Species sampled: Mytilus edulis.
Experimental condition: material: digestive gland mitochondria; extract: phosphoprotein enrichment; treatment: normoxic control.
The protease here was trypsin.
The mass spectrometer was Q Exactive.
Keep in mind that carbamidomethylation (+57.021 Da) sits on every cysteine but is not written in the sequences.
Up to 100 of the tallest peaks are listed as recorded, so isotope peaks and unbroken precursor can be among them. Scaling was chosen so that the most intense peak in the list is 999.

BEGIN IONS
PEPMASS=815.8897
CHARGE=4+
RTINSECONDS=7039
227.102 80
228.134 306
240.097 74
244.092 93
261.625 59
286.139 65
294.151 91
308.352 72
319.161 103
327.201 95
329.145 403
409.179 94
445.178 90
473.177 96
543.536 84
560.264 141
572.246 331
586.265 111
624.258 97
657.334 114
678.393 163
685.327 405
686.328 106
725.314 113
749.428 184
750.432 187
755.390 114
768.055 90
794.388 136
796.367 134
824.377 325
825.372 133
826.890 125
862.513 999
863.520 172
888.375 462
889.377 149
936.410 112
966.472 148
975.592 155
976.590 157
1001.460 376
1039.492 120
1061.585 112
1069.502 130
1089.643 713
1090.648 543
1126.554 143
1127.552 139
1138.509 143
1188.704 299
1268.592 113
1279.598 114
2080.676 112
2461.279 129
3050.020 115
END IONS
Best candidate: AEQIYDGHVLGPESIVVEGEHIYTGTM(+15.99)DGK
Estimated probability: 0.90
Monoisotopic mass: 3259.5343 Da
Error: -1.4 ppm
Backbone bonds with an ion: 9 of 29
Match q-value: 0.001
From protein: APMAP (MEDL_41583, A0A8S3T417)
Protein positions: 84-113
Observed mass: 3259.530 Da
Marked peaks: 319.161 (y_3) | 624.258 (y_6) | 725.314 (y_7) | 888.375 (y_8) | 1001.460 (y_9) | 1138.509 (y_10) | 1039.492 (y_19^2) | 329.145 (b_3) | 1126.554 (b_10) | 560.264 (y_6-64) | 824.377 (y_8-64) | 286.139 (int(VEG)) | 473.177 (int(YDGH)) | 889.377 (y_8 13C) | 1127.552 (b_10 13C)